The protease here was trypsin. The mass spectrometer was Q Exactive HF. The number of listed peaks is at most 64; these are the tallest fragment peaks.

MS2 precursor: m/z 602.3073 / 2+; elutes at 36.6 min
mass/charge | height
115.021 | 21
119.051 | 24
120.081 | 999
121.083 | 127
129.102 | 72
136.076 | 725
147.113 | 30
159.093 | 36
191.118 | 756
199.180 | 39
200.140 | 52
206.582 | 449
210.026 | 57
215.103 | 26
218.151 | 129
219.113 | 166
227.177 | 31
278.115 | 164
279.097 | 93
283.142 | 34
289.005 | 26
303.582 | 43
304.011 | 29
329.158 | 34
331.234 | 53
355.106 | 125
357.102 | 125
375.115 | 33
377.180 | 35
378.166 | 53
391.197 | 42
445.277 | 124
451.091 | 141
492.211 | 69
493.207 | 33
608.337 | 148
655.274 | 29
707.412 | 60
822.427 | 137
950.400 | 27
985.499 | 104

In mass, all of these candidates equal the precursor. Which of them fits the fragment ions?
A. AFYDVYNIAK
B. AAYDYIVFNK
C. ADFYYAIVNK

Candidate A, AFYDVYNIAK.

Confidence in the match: almost certain
Fragment annotation: [(120.081, "immonium F"), (121.083, "immonium F 13C"), (129.102, "y1-H2O"), (136.076, "immonium Y"), (147.113, "y1"), (191.118, "a2"), (200.140, "y2-H2O"), (215.103, "internal-DV"), (218.151, "y2"), (219.113, "b2"), (278.115, "internal-YN"), (279.097, "internal-YD"), (331.234, "y3"), (377.180, "internal-VYN"), (378.166, "internal-YDV"), (391.197, "internal-YNI"), (445.277, "y4"), (492.211, "internal-DVYN"), (608.337, "y5"), (707.412, "y6"), (822.427, "y7"), (985.499, "y8")]